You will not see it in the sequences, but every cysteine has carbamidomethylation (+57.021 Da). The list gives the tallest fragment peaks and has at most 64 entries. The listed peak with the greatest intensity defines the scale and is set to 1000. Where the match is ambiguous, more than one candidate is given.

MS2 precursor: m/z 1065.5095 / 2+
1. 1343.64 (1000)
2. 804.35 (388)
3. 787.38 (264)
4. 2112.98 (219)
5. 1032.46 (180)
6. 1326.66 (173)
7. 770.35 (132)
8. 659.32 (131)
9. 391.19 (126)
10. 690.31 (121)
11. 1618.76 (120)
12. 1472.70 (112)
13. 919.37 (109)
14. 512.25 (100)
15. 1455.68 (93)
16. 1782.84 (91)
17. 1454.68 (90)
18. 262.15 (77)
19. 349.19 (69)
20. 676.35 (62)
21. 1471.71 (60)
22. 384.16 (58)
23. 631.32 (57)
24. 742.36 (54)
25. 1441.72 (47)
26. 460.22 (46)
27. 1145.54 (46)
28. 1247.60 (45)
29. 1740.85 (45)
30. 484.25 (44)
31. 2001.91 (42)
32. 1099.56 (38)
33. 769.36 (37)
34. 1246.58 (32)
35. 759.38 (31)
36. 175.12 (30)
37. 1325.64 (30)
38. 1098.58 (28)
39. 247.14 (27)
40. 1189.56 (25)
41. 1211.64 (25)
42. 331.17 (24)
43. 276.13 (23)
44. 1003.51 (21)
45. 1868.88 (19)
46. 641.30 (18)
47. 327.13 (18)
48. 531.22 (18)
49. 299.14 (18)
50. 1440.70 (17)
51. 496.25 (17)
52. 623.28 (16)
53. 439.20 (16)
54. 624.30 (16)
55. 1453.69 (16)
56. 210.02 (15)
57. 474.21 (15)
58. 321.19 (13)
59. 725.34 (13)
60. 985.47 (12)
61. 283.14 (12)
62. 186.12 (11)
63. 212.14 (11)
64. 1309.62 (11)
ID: KGYYFQPTIIDNPSDESR (99%)
Modifications: none; Molecular formula: C95H140N24O32; Monoisotopic mass: 2129.0065 Da; Matched intensity: 80%; Cleavages seen: 15 of 17; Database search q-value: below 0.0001; Species: Sordaria macrospora; Order not shown by the fragments: P13-D15
Annotated peaks: 175.12: y1 | 262.15: y2 | 391.19: y3 | 690.31: y6 | 804.35: y7 | 919.37: y8 | 1032.46: y9 | 1145.54: y10 | 1246.58: y11 | 1343.64: y12 | 1471.71: y13 | 1618.76: y14 | 2001.91: y17 | 186.12: b2 | 349.19: b3 | 512.25: b4 | 659.32: b5 | 787.38: b6 | 985.47: b8 | 1098.58: b9 | 1211.64: b10 | 1326.66: b11 | 1440.70: b12 | 1868.88: b16 | 1325.64: y12-H2O | 1453.69: y13-H2O | 1454.68: y13-NH3 | 331.17: b3-H2O | 641.30: b5-H2O | 769.36: b6-H2O | 770.35: b6-NH3 | 321.19: a3 | 484.25: a4 | 631.32: a5 | 759.38: a6 | 276.13: int. FQ | 299.14: int. YY-CO | 327.13: int. YY | 384.16: int. GYY | 439.20: int. YFQ | 531.22: int. GYYF | 1455.68: y13-NH3 13C

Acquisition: Biological source: Sordaria macrospora. The digest was prepared with trypsin.